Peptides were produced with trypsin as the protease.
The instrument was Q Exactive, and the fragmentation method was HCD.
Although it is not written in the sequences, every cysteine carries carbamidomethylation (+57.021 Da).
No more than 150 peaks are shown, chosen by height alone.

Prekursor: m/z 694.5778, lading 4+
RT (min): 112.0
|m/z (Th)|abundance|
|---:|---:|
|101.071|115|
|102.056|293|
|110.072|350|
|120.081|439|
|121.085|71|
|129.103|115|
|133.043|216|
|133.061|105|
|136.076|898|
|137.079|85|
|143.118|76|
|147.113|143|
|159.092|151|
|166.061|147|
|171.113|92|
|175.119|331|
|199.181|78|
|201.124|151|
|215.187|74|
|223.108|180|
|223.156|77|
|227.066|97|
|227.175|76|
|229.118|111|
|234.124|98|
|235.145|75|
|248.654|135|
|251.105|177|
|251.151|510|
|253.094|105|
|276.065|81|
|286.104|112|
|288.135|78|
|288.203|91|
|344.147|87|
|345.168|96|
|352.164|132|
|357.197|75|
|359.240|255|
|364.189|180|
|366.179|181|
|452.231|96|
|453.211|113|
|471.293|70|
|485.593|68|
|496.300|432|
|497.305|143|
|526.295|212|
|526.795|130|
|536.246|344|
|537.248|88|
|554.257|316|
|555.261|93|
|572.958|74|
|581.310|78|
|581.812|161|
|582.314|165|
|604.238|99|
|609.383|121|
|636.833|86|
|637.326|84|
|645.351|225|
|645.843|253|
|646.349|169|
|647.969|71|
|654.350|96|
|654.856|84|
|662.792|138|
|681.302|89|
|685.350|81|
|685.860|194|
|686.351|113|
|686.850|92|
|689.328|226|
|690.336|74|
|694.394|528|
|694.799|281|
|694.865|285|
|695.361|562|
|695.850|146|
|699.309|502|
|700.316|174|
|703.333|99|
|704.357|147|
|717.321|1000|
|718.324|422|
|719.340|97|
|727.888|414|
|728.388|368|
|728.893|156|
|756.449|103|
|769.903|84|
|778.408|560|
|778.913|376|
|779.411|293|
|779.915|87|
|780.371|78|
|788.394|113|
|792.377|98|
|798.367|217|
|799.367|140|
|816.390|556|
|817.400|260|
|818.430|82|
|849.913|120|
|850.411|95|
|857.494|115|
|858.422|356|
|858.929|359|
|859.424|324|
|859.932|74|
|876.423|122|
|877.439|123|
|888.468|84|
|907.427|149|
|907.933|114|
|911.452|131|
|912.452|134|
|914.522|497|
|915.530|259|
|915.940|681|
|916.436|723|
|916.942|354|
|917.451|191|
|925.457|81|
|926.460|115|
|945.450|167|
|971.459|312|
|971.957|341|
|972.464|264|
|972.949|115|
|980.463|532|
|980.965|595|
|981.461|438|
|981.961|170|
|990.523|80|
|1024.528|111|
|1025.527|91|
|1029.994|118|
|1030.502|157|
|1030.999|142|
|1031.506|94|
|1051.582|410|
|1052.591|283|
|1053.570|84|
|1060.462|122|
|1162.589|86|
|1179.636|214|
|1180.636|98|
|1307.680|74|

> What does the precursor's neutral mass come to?
2774.282 Da, where the mass equals 4 times (m/z − 1.00728).

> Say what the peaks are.
175.119 y1 +R, 288.203 y2 +L, 359.240 y3 +A, 496.300 y4 +H, 248.654 y4²⁺, 609.383 y5 +I, 756.449 y6 +F, 857.494 y7 +T, 914.522 y8 +G, 1051.582 y9 +H, 526.295 y9²⁺, 1179.636 y10 +Q, 654.350 y11²⁺ +Q, 727.888 y12²⁺ +F, 485.593 y12³⁺, 778.408 y13²⁺ +T, 858.422 y14²⁺ +C, 915.940 y15²⁺ +D, 980.463 y16²⁺ +E, 1029.994 y17²⁺ +V, 251.151 b2 +LH, 366.179 b3 +D, 453.211 b4 +S, 554.257 b5 +T, 717.321 b6 +Y, 816.390 b7 +V, 1060.462 b9 +ED, 581.812 y10-NH3²⁺, 645.351 y11-H2O²⁺, 645.843 y11-NH3²⁺, 769.903 y13-NH3²⁺, 849.913 y14-NH3²⁺, 907.427 y15-NH3²⁺, 971.459 y16-H2O²⁺, 536.246 b5-H2O, 699.309 b6-H2O, 223.156 a2, 689.328 a6, 788.394 a7, 201.124 int. VE-CO, 229.118 int. VE, 253.094 int. HD, 276.065 int. DC, 344.147 int. VED, 101.071 Q immonium, 102.056 E immonium, 110.072 H immonium, 120.081 F immonium, 133.043 C(cam) immonium, 136.076 Y immonium, 121.085 F immonium M+1, 137.079 Y immonium M+1, 497.305 y4 M+1, 526.795 y9²⁺ M+1, 537.248 b5-H2O M+1, 555.261 b5 M+1, 582.314 y10-NH3²⁺ M+1, 646.349 y11-NH3²⁺ M+1, 654.856 y11²⁺ M+1, 690.336 a6 M+1, 700.316 b6-H2O M+1, 718.324 b6 M+1, 728.388 y12²⁺ M+1, 728.893 y12²⁺ M+2, 778.913 y13²⁺ M+1, 779.411 y13²⁺ M+2, 779.915 y13²⁺ M+3, 817.400 b7 M+1, 850.411 y14-NH3²⁺ M+1, 858.929 y14²⁺ M+1, 859.424 y14²⁺ M+2, 859.932 y14²⁺ M+3, 907.933 y15-NH3²⁺ M+1, 915.530 y8 M+1, 916.436 y15²⁺ M+1, 916.942 y15²⁺ M+2, 917.451 y15²⁺ M+3, 971.957 y16-H2O²⁺ M+1, 972.464 y16-H2O²⁺ M+2, 980.965 y16²⁺ M+1, 981.461 y16²⁺ M+2, 981.961 y16²⁺ M+3, 1030.502 y17²⁺ M+1, 1030.999 y17²⁺ M+2, 1031.506 y17²⁺ M+3, 1052.591 y9 M+1, 1180.636 y10 M+1

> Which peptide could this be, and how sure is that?
LHDSTYVEDCTFQQHGTFIHALR, secure
Further peaks fit a co-eluting peptide: SYILLSQDYTGK [z=2] - 147.113 y1, 251.105 b2, 364.189 b3, 798.367 y7, 911.452 y8, 1024.528 y9